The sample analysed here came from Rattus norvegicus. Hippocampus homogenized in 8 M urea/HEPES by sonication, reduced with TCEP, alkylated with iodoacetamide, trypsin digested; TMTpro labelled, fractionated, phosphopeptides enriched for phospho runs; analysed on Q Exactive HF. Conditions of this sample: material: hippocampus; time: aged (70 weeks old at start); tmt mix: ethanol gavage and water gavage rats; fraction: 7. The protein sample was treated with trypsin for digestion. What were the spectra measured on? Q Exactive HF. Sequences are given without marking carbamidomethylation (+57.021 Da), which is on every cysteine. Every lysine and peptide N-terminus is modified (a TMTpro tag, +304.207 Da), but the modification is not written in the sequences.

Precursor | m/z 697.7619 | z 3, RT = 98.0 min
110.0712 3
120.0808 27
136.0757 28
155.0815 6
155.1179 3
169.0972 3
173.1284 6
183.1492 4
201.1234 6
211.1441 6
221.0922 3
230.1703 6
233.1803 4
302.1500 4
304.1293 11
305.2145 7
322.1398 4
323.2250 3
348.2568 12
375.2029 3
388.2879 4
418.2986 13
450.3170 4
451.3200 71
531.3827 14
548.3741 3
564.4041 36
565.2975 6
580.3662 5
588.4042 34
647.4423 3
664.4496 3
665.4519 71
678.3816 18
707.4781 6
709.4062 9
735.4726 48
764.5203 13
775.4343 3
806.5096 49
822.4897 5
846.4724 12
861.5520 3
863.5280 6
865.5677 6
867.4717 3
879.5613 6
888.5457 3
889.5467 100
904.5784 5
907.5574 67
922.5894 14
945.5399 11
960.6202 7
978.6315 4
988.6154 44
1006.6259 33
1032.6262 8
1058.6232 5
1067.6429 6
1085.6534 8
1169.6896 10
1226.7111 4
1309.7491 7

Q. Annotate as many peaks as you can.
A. Imm-F 120.08 | Imm-Y 136.08 | int(TV-28) 173.13 | int(TV) 201.12 | int(YG) 221.09 | int(YGT-18) 304.13 | tag ion 305.21 | int(YGT) 322.14 | b1 418.30 | y1 451.32 | b2 531.38 | y2 564.40 | b3 588.40 | y3-18 647.44 | y3 665.45 | a4 707.48 | b4 735.47 | y4 764.52 | b5 806.51 | y5 865.57 | a6 879.56 | b6-18 889.55 | y6-18 904.58 | b6 907.56 | y6 922.59 | a7 978.63 | b7-18 988.62 | b7 1006.63 | y7-18 1067.64 | y7 1085.65 | b8 1169.69 | b9 1226.71 | b10-18 1309.75

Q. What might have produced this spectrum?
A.
  LLGFATVYGTVTLK	99%

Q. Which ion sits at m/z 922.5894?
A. Ion: y6. m/z: 922.5894. Corresponds to the last 6 residues (GTVTLK), charge 1+.